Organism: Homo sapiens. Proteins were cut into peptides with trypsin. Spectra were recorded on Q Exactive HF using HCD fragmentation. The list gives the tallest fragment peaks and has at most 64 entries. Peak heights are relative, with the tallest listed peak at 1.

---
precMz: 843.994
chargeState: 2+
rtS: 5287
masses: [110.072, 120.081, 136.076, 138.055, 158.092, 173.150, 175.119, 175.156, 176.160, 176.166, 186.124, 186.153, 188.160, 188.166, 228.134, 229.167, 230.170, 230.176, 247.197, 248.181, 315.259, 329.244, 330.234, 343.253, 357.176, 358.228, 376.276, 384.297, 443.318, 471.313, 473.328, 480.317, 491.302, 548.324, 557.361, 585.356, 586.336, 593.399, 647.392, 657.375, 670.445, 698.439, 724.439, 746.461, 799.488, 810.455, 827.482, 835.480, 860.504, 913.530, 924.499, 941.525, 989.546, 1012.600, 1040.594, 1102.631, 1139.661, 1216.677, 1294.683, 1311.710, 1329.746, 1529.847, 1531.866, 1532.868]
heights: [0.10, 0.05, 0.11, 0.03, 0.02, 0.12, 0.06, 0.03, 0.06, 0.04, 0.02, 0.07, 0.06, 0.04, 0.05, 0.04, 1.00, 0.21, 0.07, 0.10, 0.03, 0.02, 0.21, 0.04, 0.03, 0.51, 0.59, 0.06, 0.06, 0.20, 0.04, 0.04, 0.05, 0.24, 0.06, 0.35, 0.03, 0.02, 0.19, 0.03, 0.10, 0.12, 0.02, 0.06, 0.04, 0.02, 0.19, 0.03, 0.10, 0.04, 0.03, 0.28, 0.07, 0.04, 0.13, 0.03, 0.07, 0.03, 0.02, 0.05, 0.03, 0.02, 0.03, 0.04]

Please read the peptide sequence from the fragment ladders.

Precursor neutral mass is 1685.973 Da (m/z 843.994, charge state 2+).

y ladder, starting at 19.018 for water plus a proton, read from the C-terminus:
y1 376.276: +357.258 = K(+229.16)
y2 491.302: +115.026 = D
y3 548.324: +57.022 = G
y4 647.392: +99.068 = V
y5 746.461: +99.069 = V
y6 860.504: +114.043 = N
y7 989.546: +129.042 = E
y8 1102.631: +113.085 = L/I
y9 1216.677: +114.046 = N
y10 1329.746: +113.069 = L/I
Gap from the last y ion to MH+: 357.23 = Q with the terminal +229.16

b ions read from the N-terminal end; the starting point is a proton (1.007):
b1 358.228: +357.221 = Q with the terminal +229.16
b2 471.313: +113.085 = L/I
b3 585.356: +114.043 = N
b4 698.439: +113.083 = L/I
b5 827.482: +129.043 = E
b6 941.525: +114.043 = N
b7 1040.594: +99.069 = V
b8 1139.661: +99.067 = V
b10 1311.710: +172.049 = a gap, perhaps D + G
How far from the last b ion to MH+ minus water? 357.26 = K(+229.16)

[+229.1629]-QLNLENVVGDK[+229.1629] is the matched peptide, and its calculated mass is 1685.972 Da. Telling L from I takes more than these masses.

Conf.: 99%
Fragment assignments: 376.276 -> y1+, 491.302 -> y2+, 548.324 -> y3+, 647.392 -> y4+, 746.461 -> y5+, 860.504 -> y6+, 989.546 -> y7+, 1102.631 -> y8+, 1216.677 -> y9+, 1329.746 -> y10+, 358.228 -> b1+, 471.313 -> b2+, 585.356 -> b3+, 698.439 -> b4+, 827.482 -> b5+, 941.525 -> b6+, 1040.594 -> b7+, 1139.661 -> b8+, 1311.710 -> b10+, 810.455 -> b5-NH3+, 924.499 -> b6-NH3+, 1294.683 -> b10-NH3+, 330.234 -> a1+, 443.318 -> a2+, 557.361 -> a3+, 670.445 -> a4+, 799.488 -> a5+, 913.530 -> a6+, 1012.600 -> a7+, 835.480 -> p-NH3++, 228.134 -> int LN, 357.176 -> int NLE, 230.170 -> tag ion